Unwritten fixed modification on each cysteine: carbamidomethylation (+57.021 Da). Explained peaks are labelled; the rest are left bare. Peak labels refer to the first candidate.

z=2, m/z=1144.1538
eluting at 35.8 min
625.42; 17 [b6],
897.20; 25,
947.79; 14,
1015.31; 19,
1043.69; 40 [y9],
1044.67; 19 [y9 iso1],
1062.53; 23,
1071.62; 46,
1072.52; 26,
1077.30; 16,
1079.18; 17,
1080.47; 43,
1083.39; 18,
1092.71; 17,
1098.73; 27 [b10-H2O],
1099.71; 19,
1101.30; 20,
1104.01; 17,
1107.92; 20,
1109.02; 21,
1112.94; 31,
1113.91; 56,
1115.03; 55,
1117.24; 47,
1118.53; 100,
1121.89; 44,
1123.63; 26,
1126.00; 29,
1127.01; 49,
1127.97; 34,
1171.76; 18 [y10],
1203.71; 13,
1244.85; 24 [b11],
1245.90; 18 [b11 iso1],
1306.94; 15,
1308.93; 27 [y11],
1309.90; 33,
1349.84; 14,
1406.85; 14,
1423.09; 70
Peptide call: [Gln->pyro-Glu]-QTALVELLKHKPKATEEQLK (confidence 60%); none of these (confidence 40%)

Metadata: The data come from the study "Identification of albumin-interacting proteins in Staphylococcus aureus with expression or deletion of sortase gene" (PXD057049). The material is from Staphylococcus aureus. Conditions of this sample: genotype: srtA deletion; treatment: albumin bait; extract: albumin pull-down. The digesting enzyme was trypsin. Instrument = LTQ Orbitrap Elite; fragmentation = CID. Fragment m/z values are accurate only to about 0.5.